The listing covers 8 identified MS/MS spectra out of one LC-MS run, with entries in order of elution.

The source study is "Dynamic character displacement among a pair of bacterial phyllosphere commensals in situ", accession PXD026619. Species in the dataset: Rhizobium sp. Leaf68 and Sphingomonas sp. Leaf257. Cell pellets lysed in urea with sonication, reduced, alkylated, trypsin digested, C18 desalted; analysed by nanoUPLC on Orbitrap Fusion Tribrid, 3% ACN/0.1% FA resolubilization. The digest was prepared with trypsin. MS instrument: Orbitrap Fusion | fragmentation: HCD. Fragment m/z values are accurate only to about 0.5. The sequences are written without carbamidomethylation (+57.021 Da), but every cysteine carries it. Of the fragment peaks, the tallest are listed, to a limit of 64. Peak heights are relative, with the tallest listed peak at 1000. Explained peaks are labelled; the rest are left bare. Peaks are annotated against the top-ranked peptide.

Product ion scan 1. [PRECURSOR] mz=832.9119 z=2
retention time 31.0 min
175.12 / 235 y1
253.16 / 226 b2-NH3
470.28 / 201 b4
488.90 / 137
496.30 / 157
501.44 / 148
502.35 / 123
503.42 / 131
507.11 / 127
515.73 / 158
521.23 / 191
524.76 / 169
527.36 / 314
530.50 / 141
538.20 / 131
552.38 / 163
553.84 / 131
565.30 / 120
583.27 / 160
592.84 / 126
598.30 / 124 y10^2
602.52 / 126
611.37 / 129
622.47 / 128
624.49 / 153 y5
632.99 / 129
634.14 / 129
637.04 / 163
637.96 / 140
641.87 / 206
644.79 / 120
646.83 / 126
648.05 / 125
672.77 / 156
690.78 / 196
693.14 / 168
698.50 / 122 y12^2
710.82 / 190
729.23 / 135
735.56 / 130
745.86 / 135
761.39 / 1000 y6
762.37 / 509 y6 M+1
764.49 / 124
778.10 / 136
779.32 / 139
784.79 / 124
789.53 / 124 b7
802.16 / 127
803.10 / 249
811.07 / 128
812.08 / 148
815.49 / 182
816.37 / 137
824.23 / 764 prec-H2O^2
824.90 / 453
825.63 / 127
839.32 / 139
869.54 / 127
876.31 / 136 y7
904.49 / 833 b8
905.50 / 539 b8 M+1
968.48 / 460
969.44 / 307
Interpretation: IRAETFADHYSQAR, probability 99%
Formula: C72H109N23O23
Share of listed intensity explained: 37%

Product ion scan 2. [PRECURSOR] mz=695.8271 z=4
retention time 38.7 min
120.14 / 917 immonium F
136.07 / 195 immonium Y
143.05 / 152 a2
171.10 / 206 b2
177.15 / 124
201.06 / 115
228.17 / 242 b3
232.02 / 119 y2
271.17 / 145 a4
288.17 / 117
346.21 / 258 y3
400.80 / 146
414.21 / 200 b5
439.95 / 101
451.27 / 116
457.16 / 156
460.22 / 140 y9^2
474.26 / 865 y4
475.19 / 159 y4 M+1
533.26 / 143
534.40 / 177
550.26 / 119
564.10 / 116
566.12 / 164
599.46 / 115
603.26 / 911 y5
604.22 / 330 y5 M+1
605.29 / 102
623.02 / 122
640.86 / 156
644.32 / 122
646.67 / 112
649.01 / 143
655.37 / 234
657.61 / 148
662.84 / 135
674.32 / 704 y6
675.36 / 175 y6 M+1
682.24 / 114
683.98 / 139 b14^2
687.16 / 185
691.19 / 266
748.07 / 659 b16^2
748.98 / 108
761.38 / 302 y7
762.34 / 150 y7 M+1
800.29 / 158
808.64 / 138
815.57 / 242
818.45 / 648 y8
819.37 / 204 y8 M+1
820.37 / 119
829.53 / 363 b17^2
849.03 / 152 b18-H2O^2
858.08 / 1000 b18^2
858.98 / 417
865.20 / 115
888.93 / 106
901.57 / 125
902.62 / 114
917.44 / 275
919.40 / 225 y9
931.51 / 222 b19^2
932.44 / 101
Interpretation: VAGADGLKTGHTEEAGYGFTGSAEQNGR, probability 99%
Formula: C116H178N36O44
Share of listed intensity explained: 64%

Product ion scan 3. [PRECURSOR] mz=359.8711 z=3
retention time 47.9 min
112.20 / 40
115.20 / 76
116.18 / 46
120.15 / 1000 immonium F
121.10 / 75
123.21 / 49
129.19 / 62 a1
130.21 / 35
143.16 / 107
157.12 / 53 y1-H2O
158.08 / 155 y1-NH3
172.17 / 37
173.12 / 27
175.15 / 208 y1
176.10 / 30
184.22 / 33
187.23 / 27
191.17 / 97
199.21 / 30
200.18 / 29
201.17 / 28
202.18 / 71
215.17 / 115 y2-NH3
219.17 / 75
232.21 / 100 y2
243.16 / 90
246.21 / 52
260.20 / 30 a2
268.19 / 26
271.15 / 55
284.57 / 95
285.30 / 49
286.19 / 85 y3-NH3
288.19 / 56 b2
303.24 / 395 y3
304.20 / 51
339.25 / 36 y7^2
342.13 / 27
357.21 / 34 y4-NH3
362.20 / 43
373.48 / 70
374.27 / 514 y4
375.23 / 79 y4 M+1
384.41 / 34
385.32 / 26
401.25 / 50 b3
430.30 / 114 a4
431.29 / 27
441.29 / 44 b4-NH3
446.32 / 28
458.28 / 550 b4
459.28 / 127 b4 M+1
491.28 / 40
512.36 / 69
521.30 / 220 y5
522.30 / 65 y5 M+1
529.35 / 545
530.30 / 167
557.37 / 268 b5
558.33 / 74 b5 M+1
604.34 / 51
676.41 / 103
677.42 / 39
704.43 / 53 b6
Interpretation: RMLGVFAAGR, probability 99%
Formula: C47H80N16O11S
Share of listed intensity explained: 63%

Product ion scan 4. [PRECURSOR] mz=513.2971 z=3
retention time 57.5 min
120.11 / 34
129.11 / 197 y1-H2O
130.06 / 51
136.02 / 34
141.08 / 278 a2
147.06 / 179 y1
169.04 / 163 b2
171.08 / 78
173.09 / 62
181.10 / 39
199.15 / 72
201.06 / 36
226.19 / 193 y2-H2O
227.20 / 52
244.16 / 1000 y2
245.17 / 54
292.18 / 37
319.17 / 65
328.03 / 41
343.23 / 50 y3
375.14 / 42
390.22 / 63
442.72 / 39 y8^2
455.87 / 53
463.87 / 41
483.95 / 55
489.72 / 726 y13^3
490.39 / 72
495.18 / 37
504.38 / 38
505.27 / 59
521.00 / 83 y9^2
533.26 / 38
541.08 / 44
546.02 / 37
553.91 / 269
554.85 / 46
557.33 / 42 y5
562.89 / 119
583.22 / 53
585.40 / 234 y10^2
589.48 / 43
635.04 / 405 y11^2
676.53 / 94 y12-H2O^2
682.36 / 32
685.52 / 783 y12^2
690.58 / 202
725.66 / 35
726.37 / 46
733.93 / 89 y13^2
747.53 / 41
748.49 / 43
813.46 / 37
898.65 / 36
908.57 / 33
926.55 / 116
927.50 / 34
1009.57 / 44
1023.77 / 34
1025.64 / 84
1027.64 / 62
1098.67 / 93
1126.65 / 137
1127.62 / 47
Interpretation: APTVERPVMLTVPK, probability 99%
Formula: C69H120N18O19S
Share of listed intensity explained: 61%

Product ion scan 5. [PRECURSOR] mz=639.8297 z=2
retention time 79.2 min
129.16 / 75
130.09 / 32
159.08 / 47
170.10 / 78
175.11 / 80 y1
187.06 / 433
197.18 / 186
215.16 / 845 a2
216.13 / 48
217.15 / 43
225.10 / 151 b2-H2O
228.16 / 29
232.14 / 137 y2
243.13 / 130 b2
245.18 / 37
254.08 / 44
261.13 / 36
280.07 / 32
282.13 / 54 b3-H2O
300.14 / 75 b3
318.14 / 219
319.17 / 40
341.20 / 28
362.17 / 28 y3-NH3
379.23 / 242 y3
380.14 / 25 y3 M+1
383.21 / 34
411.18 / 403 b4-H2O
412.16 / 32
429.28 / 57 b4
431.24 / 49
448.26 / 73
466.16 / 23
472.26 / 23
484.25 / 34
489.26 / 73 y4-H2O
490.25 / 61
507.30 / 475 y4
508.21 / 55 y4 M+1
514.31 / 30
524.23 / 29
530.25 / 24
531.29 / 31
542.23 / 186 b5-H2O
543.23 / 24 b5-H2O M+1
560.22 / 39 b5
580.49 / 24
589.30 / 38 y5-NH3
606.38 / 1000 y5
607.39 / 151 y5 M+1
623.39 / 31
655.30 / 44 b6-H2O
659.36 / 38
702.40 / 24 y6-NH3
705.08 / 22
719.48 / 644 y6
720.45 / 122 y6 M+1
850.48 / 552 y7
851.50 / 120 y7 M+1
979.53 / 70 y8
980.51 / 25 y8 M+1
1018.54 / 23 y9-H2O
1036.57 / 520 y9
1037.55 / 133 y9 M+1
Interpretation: EIGEMIVQFGR, probability 99%
Formula: C56H91N15O17S
Share of listed intensity explained: 77%

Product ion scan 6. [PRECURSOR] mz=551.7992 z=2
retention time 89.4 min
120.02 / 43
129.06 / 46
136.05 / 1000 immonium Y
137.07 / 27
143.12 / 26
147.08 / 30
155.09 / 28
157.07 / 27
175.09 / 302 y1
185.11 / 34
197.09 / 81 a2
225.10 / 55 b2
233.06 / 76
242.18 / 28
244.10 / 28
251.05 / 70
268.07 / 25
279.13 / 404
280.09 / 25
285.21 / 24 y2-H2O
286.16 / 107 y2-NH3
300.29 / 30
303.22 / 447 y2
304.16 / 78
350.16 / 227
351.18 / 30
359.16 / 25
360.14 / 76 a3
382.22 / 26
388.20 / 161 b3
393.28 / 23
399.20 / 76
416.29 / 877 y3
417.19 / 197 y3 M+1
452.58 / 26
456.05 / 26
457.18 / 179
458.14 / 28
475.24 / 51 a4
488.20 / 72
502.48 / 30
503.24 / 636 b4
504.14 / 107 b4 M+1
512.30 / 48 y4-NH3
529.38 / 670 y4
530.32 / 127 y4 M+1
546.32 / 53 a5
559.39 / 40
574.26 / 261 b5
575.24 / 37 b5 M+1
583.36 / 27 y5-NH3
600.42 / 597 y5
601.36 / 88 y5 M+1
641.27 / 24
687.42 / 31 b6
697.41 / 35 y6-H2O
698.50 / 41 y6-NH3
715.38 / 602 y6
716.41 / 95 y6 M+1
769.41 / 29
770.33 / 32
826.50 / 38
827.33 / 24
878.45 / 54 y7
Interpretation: (pyro)-QLYDALLQR, probability 99%
Formula: C50H79N13O15
Share of listed intensity explained: 78%

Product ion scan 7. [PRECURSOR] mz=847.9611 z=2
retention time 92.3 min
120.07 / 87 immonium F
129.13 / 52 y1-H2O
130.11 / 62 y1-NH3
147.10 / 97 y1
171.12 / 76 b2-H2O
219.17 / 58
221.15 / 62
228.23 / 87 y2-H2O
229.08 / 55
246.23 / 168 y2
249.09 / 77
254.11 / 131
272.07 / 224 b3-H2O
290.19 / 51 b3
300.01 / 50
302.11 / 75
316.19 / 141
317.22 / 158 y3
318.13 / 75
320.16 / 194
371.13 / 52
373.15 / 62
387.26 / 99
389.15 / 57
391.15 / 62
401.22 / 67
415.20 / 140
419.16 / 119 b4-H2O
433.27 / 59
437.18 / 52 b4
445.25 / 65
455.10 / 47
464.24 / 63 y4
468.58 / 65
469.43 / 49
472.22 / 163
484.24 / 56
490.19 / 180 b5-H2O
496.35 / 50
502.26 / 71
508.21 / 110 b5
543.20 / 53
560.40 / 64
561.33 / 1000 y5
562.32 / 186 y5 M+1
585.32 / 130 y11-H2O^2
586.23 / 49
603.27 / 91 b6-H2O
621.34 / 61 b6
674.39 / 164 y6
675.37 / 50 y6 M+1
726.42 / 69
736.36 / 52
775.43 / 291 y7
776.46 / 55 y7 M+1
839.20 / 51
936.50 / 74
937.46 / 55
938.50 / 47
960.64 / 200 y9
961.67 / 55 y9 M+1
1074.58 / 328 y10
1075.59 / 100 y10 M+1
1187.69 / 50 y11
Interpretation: TSTFALNNATLPFAVK, probability 99%
Formula: C78H123N19O23
Share of listed intensity explained: 63%

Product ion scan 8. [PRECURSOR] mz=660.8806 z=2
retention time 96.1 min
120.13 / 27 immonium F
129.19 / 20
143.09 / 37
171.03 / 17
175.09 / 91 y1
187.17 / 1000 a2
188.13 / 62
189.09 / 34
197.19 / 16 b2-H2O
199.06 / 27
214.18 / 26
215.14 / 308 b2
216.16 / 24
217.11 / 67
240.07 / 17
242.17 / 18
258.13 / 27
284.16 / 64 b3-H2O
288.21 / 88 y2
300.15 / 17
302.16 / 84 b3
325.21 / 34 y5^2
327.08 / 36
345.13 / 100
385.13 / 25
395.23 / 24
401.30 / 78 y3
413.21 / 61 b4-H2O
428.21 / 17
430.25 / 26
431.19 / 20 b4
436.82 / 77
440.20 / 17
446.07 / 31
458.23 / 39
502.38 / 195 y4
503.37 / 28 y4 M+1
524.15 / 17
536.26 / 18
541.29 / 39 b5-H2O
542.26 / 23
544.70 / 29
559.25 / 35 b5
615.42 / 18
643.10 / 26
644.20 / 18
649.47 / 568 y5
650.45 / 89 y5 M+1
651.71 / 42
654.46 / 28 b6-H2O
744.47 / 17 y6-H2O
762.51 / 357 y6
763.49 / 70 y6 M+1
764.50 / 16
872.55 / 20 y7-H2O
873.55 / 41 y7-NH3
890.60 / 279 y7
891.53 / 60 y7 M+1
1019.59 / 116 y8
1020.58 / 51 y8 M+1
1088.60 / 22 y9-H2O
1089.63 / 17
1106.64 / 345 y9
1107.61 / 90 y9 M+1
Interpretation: TLSEQIFTIIR, probability 99%
Formula: C60H101N15O18
Share of listed intensity explained: 81%